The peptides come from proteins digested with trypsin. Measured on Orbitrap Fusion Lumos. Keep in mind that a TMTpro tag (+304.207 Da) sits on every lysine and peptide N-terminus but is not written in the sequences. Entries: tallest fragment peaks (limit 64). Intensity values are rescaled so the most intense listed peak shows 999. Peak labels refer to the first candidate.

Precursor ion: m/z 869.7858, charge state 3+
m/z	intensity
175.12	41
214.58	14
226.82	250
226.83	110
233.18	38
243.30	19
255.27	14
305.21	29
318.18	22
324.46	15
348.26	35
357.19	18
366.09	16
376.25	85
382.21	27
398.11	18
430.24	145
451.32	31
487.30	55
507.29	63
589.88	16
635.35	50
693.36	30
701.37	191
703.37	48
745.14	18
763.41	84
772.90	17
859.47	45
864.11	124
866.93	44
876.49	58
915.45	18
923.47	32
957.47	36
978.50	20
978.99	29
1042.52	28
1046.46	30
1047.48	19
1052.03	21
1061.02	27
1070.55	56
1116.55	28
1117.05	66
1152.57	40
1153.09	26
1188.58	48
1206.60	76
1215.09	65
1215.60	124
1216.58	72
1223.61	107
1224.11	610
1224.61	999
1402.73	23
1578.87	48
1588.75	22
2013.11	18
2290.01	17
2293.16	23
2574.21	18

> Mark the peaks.
- 175.12: y1+ +R
- 487.30: y4+ +LAQ
- 703.37: y6+ +SE
- 859.47: y7+ +R
- 430.24: y7++
- 701.37: y12++
- 1116.55: y19++
- 376.25: b1+ +A
- 507.29: b2+ +M
- 635.35: b3+ +Q
- 763.41: b4+ +Q
- 876.49: b5+ +L
- 1206.60: b8+ +SQD
- 1061.02: b16++
- 1153.09: b18++ +LA
- 357.19: y3-NH3+
- 957.47: y8-NH3+
- 1070.55: y9-NH3+
- 1042.52: y18-NH3++
- 1188.58: b8-H2O+
- 1052.03: b16-H2O++
- 348.26: a1+
- 864.11: precursor-NH3+++
- 305.21: tag ion
- 1117.05: y19++ isotope

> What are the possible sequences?
AMQQLSQDNSIIDRSELAQR
Certainty: 99%